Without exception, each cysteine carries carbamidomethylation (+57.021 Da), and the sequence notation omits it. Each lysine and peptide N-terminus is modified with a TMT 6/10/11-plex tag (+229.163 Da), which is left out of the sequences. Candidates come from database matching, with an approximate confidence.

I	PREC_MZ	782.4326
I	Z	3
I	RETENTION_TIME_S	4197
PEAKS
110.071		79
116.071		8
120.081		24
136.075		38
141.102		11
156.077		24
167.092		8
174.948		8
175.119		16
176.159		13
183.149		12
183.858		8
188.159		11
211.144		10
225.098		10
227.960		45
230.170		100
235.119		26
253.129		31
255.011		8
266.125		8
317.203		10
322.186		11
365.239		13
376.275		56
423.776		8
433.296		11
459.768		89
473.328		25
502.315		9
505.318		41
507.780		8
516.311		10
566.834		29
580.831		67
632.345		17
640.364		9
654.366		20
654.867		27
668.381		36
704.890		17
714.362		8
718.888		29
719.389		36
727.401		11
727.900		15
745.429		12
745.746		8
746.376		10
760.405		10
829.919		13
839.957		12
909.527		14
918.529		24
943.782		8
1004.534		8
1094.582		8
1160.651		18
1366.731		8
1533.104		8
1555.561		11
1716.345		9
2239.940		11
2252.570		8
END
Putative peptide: SKEDLEFEQLYEK, 99%
Mods: only the fixed ones; Formula: C98[13C]12H172N19[15N]3O33; Precursor mass error: -0.5 ppm; Share of listed intensity explained: 49%; Bonds covered: 9 of 12; From protein: RE04053p (Upf2, Q9W3L1); Protein positions: 1028-1040; Taxon: Drosophila melanogaster; Residues whose order the peaks leave open: K2-D4, Q9-L10
Labelled peaks:
- imm(F), 120.081
- imm(Y), 136.075
- tag ion, 230.170
- b1, 317.203
- y1, 376.275
- b4^2, 459.768
- y2, 505.318
- b5^2, 516.311
- b6^2, 580.831
- b7^2, 654.366
- b7^2 13C, 654.867
- y3, 668.381
- b8^2, 718.888
- b8^2 13C, 719.389
- y5, 909.527
- b4, 918.529
- b6, 1160.651

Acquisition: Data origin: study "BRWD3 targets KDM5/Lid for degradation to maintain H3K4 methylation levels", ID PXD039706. Sample organism: Drosophila melanogaster. Conditions of this sample: material: embryos; time: 18-24 h after egg laying; extract: anti-HA immunoprecipitation; mixed conditions: BRWD3-HA IP and Oregon-R control IP, 3 replicates each. For digestion, trypsin was used. Acquisition: HCD on Orbitrap Fusion.